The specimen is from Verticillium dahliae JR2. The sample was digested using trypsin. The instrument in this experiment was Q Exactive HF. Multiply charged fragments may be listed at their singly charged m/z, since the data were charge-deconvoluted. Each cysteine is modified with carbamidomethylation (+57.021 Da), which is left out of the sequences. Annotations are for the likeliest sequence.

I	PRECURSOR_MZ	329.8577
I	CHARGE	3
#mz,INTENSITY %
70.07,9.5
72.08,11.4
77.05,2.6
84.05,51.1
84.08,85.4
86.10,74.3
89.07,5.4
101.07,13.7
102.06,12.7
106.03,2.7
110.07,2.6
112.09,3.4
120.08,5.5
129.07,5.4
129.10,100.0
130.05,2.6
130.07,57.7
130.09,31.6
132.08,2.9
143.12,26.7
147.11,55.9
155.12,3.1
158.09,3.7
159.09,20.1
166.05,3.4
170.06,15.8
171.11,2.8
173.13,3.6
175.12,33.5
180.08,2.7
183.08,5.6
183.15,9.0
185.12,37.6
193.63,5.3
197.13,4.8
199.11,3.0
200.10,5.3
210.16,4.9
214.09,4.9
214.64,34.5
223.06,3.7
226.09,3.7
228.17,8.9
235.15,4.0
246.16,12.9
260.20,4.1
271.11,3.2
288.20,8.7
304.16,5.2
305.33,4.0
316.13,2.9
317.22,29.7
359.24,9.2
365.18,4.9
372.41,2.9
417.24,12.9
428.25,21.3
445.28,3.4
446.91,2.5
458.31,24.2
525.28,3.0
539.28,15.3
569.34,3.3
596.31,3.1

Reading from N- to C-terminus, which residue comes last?
Lysine, symbol K.

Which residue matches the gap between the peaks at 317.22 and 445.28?
Spacing 128.06 -> glutamine (Q), residue mass 128.06.

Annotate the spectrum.
129.10 = y1-H2O | 84.08 = Imm-K-NH3 | 86.10 = Imm-L/I | 147.11 = y1 | 84.05 = Imm-E-H2O | 130.09 = y1-NH3 | 317.22 = y3 | 428.25 = y4-NH3 | 159.09 = Imm-W | 101.07 = Imm-Q | 102.06 = Imm-E | 72.08 = Imm-V | 228.17 = b2 | 210.16 = b2-H2O | 260.20 = y2 | 445.28 = y4 | 525.28 = b4-H2O | 199.11 = b3-NH3^2

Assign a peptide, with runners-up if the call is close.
{"KVWEQGIK": "secure"}

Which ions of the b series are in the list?
b2.

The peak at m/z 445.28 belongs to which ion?
The ion observed at m/z 445.28 is y4. It represents the last 4 residues (QGIK), charge 1+.